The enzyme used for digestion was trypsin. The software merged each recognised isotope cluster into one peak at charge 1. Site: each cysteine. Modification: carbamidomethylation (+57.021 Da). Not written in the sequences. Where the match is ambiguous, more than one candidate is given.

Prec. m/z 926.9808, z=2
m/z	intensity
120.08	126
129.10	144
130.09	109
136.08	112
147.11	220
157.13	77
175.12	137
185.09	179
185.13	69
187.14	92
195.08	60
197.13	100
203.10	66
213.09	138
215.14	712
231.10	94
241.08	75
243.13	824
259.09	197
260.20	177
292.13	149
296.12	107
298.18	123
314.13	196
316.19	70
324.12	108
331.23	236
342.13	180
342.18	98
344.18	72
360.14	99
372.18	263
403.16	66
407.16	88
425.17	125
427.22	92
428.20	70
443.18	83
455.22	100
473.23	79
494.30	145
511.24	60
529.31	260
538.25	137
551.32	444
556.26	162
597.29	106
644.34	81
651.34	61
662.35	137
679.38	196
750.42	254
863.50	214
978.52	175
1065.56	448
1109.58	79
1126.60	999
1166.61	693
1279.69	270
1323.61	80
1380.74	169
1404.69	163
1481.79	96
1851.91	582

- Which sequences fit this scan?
  LEETTLTSDLAQGYALK (99%)

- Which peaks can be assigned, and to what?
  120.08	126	n/a
129.10	144	y1-H2O+
130.09	109	y1-NH3+
136.08	112	immonium Y
147.11	220	y1+
157.13	77	LA-CO internal
175.12	137	n/a
185.09	179	TT-H2O internal
185.13	69	LA internal
187.14	92	n/a
195.08	60	n/a
197.13	100	n/a
203.10	66	TT internal
213.09	138	ET-H2O internal
215.14	712	a2+
231.10	94	ET internal
241.08	75	EE-H2O internal
243.13	824	b2+
259.09	197	EE internal
260.20	177	y2+
292.13	149	GYA internal
296.12	107	n/a
298.18	123	TTL-H2O internal
314.13	196	n/a
316.19	70	TTL internal
324.12	108	n/a
331.23	236	y3+
342.13	180	EET-H2O internal
342.18	98	n/a
344.18	72	a3+
360.14	99	EET internal
372.18	263	b3+
403.16	66	n/a
407.16	88	n/a
425.17	125	n/a
427.22	92	n/a
428.20	70	n/a
443.18	83	n/a
455.22	100	b4-H2O+
473.23	79	b4+
494.30	145	y4+
511.24	60	n/a
529.31	260	n/a
538.25	137	n/a
551.32	444	y5+
556.26	162	b5-H2O+
597.29	106	n/a
644.34	81	n/a
651.34	61	n/a
662.35	137	y6-NH3+
679.38	196	y6+
750.42	254	y7+
863.50	214	y8+
978.52	175	y9+
1065.56	448	y10+
1109.58	79	n/a
1126.60	999	n/a
1166.61	693	y11+
1279.69	270	y12+
1323.61	80	n/a
1380.74	169	y13+
1404.69	163	n/a
1481.79	96	y14+
1851.91	582	n/a

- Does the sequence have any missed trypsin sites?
  None present.